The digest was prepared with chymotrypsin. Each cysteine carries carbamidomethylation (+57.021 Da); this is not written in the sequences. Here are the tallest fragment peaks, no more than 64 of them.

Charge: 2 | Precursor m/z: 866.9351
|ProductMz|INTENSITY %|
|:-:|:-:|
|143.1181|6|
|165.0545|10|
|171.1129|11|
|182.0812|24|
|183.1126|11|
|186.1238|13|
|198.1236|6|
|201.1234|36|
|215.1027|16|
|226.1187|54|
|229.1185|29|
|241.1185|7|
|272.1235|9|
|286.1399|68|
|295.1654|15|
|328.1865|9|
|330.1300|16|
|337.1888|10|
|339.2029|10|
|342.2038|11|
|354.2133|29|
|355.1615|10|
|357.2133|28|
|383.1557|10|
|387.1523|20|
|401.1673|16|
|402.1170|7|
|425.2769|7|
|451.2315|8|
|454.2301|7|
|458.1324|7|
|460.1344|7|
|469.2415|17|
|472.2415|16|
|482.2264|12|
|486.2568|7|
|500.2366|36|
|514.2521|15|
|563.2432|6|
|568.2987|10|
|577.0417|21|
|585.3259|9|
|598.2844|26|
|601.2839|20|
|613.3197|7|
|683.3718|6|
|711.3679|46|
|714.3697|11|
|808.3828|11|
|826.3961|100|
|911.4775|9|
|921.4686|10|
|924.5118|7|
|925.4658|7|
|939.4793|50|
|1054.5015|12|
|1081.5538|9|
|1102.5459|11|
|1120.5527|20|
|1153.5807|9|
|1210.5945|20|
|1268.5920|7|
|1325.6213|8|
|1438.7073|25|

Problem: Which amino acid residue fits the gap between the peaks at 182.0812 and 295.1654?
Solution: A gap of 113.0842 fits leucine or isoleucine (L/I), residue mass 113.0841.

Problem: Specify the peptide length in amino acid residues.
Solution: 15 residues long.

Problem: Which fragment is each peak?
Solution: [(182.0812, "y1 +Y"), (295.1654, "y2 +L"), (1120.5527, "y9"), (171.1129, "b2 +LG"), (286.1399, "b3 +D"), (500.2366, "b5 +VD"), (613.3197, "b6 +L"), (1081.5538, "b10"), (1210.5945, "b11 +E"), (1438.7073, "b13 +LD"), (1102.5459, "y9-H2O"), (482.2264, "b5-H2O"), (143.1181, "a2"), (472.2415, "a5"), (585.3259, "a6"), (272.1235, "internal-GDV"), (328.1865, "internal-VDL"), (330.1300, "internal-DVD"), (339.2029, "internal-LPQ"), (342.2038, "internal-LDL"), (354.2133, "internal-PQK"), (387.1523, "internal-GDVD"), (454.2301, "internal-DLPQ"), (469.2415, "internal-PQKD"), (486.2568, "internal-KDEL"), (598.2844, "internal-PQKDE"), (711.3679, "internal-PQKDEL")]

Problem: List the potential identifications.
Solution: LGDVDLPQKDELDLY
Match probability: 98%
Other contenders: none

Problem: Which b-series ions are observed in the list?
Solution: b2, b3, b5, b6, b10, b11 and b13.

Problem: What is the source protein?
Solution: Phosphatidylserine decarboxylase proenzyme, mitochondrial (psd-1, Q10949), residues 209 to 223.